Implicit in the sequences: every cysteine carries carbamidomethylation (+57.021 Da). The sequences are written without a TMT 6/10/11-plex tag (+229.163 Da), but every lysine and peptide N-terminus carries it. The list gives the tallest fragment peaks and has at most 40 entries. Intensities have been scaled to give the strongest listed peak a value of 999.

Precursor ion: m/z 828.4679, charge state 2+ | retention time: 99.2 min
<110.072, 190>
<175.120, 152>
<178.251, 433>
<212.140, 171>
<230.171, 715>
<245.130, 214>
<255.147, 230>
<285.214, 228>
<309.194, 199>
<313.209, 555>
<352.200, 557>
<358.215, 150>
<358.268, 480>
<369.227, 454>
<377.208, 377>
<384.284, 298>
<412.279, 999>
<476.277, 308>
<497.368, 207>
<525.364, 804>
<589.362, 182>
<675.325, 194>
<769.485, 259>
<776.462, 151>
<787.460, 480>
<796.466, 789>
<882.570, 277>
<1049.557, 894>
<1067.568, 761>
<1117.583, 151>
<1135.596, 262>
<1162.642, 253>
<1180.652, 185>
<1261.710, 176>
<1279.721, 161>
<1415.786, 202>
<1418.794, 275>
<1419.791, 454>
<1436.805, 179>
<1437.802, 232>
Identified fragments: {"y1": 175.12, "y3": 369.23, "y9": 1067.57, "y10": 1180.65, "y11": 1279.72, "b1": 377.21, "b2": 476.28, "b3": 589.36, "y2-17": 255.15, "y3-17": 352.20, "b2-64": 412.28, "b3-64": 525.36, "b5-64": 769.49, "b6-64": 882.57, "precursor-64^2": 796.47, "internal-IPF": 358.22, "intact tag": 230.17}
Best candidate: M[Oxidation]VIPFLP[Oxidation]NNPPR
Confidence in the match: long shot
Other candidates: M[Oxidation]VIP[Oxidation]FLPNNPPR - long shot
Localization is not certain.
Observed mass: 1654.921 Da

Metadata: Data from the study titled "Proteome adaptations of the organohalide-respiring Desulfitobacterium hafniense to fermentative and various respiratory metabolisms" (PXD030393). Taxonomy: Desulfitobacterium hafniense DCB-2. Conditions of this sample: strain: DCB-2; material: cells; extract: OFF-Gel peptide fraction; fraction: 12. The digesting enzyme was trypsin. The peptide ions were fragmented by HCD; the mass spectrometer was Orbitrap Fusion Lumos.